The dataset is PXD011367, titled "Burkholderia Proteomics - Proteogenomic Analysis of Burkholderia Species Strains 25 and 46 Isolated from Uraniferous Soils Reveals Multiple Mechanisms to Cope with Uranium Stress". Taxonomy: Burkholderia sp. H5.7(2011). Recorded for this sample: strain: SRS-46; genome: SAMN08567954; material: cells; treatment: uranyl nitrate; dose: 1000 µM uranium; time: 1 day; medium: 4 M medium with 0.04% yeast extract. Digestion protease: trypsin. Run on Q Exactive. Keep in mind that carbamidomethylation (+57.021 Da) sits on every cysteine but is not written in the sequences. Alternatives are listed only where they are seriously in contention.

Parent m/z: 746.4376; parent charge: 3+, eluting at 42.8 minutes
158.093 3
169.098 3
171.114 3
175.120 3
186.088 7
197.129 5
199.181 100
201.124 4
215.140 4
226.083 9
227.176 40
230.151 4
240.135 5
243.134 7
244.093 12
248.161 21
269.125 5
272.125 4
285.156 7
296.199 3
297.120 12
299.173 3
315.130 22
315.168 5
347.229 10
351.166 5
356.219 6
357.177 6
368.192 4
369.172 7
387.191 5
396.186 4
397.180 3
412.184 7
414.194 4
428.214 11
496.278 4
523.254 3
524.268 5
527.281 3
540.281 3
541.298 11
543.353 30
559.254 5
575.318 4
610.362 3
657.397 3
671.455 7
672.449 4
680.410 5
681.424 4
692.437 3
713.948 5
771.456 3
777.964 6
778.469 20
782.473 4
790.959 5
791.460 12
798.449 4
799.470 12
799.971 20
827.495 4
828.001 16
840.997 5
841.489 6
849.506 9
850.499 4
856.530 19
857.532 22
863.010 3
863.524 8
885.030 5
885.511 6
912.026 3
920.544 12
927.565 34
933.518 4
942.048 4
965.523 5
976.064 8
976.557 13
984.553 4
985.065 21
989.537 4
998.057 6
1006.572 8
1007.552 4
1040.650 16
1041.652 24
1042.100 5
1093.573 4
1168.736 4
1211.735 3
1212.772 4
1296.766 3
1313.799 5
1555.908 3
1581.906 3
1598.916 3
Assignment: none found